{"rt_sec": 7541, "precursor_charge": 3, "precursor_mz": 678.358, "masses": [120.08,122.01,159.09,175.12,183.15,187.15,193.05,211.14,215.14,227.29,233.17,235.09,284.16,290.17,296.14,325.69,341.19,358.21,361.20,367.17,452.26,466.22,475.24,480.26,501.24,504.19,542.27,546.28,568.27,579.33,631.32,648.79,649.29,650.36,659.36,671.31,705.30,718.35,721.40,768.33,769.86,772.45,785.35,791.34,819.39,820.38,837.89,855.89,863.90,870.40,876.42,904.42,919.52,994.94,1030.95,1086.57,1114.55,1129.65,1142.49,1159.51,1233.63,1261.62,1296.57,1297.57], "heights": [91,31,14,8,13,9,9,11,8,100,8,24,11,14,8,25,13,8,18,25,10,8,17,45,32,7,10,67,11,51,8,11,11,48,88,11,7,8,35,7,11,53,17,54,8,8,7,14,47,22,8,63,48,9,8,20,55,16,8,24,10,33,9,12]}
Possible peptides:
- DFNREELPLFILANWR, 0.99
Chemical formula: C95H141N25O25; Theoretical neutral mass: 2032.0530 Da; Matched intensity: 48%; Bond coverage: 10 of 15; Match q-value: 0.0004; Observed mass: 2032.052 Da; Peptide ends: one end was not made by the enzyme; Stretches of unproven order: D1-E6
Matched peaks: 120.08 is imm F | 159.09 is imm W | 175.12 is y1 | 183.15 is internal-LP-CO | 211.14 is internal-LP | 358.21 is internal-PLF | 361.20 is y2 | 475.24 is y3 | 501.24 is b8^2+ | 546.28 is y4 | 631.32 is b10^2+ | 659.36 is y5 | 772.45 is y6 | 791.34 is b6 | 904.42 is b7 | 919.52 is y7 | 1086.57 is a9 | 1114.55 is b9 | 1129.65 is y9 | 1233.63 is a10 | 1261.62 is b10

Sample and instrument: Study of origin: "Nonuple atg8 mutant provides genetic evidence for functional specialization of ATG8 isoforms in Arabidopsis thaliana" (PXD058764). Taxon: Arabidopsis thaliana. Sample conditions: strain: Col-0; material: seedlings, 7-day-old; extract: streptavidin pull-down of biotinylated proteins, on-bead trypsin digest. Digestion of the proteins employed trypsin. MS instrument: Orbitrap Exploris 480 | fragmentation: HCD.